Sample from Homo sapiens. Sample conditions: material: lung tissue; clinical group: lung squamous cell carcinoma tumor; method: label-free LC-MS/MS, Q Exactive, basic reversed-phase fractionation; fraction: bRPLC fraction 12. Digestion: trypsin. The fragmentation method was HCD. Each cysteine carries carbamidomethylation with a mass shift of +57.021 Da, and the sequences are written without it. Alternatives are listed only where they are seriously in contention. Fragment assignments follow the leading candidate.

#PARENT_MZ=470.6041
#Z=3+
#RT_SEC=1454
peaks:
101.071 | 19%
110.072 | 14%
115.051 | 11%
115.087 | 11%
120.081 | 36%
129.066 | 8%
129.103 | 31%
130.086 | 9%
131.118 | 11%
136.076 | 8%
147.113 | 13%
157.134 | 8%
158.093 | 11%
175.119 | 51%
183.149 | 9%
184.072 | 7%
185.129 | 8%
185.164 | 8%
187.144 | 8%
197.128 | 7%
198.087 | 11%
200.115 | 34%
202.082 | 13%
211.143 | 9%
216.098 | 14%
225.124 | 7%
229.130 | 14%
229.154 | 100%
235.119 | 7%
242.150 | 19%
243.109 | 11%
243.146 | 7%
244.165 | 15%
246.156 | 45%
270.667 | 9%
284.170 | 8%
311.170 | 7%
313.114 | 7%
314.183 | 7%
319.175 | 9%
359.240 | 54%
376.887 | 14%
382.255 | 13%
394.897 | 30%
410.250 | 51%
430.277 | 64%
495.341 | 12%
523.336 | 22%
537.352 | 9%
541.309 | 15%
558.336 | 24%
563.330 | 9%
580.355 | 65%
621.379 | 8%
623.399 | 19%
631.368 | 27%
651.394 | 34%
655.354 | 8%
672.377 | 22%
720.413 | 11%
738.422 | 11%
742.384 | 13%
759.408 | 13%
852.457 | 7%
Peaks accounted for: 101.071 -> immonium Q, 129.066 -> internal GA, 157.134 -> internal AL-CO, 158.093 -> y1-NH3, 175.119 -> y1, 183.149 -> internal PL-CO, 184.072 -> internal SN-H2O, 185.129 -> internal AL, 198.087 -> internal GAS-H2O, 200.115 -> b1, 202.082 -> internal SN, 211.143 -> internal PL, 216.098 -> internal GAS, 229.130 -> y2-NH3, 242.150 -> internal LGA, 243.109 -> internal NQ, 246.156 -> y2, 359.240 -> y3, 382.255 -> a3, 410.250 -> b3, 430.277 -> y4, 495.341 -> a4, 523.336 -> b4, 541.309 -> y5-NH3, 558.336 -> y5, 563.330 -> b5-NH3, 580.355 -> b5, 623.399 -> a6, 651.394 -> b6, 655.354 -> y6-NH3, 672.377 -> y6, 720.413 -> b7-H2O, 738.422 -> b7, 742.384 -> y7-NH3, 759.408 -> y7
Rank 1: (+43.01)-RPLLGASNQALAR (0.99)
PTMs: carbamylation on the N-terminus; Chemical formula: C59H104N22O18; Calculated mass: 1408.7899 Da; Error: +0.4 ppm; From protein: Eosinophil peroxidase (EPX, P11678); Protein positions: 157-169; Taxon: Homo sapiens